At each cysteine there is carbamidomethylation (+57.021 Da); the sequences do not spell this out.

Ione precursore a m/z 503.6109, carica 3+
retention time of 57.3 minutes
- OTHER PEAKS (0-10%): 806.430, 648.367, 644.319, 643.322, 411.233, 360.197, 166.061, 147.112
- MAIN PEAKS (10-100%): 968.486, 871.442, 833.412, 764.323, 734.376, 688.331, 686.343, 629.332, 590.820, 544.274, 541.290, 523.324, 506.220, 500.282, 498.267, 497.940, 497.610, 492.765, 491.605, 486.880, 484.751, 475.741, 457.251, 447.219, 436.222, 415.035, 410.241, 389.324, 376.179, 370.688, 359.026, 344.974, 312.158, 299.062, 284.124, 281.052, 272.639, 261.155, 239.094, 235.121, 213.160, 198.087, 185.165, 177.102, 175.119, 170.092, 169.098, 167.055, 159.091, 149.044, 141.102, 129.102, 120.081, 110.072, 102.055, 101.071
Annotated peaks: y7^2+ 484.751 | y5 734.376 | p-NH3^3+ 497.940 | y6^2+ 436.222 | imm H 110.072 | p-H2O^3+ 497.610 | y7 968.486 | imm E 102.055 | y8^2+ 541.290 | y6 871.442 | y1 175.119 | b2-H2O 198.087 | a1 101.071 | b4-H2O 410.241 | b5-H2O 523.324 | b3-NH3 312.158 | y7-H2O^2+ 475.741 | y9^2+ 590.820 | y4-H2O 629.332
Proposed peptide: QSLVLPHSTK(gg)ER
Posterior probability: 99%
Mass error: +0.1 ppm | Matched intensity: 37% | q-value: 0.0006 | From protein: E3 ubiquitin-protein ligase UHRF1 (UHRF1, Q96T88) | Protein positions: 75-86 | Observed mass: 1507.811 Da

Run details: Biological source: Homo sapiens. The sample: strain: HCT116; material: cells; health: colon carcinoma; treatment: untreated; dose: 0 M; time: 0 min; extract: di-Gly peptide enrichment of TUBE-captured ubiquitylated proteins. Protein cleavage by trypsin. Which instrument? Q Exactive.